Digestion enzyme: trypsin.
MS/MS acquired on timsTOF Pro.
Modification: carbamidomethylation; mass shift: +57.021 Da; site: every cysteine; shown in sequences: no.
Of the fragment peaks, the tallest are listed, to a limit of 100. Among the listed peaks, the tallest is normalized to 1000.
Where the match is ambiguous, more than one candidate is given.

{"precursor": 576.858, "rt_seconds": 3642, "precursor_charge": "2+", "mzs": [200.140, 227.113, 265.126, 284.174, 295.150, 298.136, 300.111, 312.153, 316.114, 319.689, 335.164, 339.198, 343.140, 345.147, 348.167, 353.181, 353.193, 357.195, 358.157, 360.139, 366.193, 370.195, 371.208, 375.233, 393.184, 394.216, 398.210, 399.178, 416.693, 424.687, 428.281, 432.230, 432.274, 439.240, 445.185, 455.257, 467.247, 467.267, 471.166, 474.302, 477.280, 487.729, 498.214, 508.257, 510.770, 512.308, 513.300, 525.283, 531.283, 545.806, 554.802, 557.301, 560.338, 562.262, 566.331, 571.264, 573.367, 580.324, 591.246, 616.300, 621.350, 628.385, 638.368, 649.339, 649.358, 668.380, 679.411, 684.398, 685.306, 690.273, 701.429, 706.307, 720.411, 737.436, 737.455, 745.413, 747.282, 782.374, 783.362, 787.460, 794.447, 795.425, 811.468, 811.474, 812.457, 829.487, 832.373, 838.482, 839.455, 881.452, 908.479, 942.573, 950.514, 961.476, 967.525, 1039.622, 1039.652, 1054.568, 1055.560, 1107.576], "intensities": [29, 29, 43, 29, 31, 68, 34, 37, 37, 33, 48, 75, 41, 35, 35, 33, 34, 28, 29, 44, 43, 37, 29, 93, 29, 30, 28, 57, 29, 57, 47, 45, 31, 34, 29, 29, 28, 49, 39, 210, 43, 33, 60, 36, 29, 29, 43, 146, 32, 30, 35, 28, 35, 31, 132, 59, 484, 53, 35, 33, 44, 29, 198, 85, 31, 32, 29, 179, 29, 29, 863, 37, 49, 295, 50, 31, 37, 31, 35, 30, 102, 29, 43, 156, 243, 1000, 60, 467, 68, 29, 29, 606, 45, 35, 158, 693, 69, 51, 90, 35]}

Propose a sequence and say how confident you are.
- IPLQQVVSLR, probability 99%

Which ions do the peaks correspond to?
y3	375.233
internal-QQVV	455.257
y4	474.302
internal-PLQQV	566.331
y5	573.367
b6	679.411
y6-NH3	684.398
y6	701.429
y7-H2O	811.474
y7-NH3	812.457
y7	829.487
y8	942.573
y9	1039.622

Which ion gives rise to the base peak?
The m/z 829.487 peak is y7, meaning the last 7 residues (QQVVSLR), charge 1+.

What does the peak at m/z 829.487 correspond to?
Assignment for m/z 829.487: y7, i.e. the last 7 residues (QQVVSLR), charge 1+.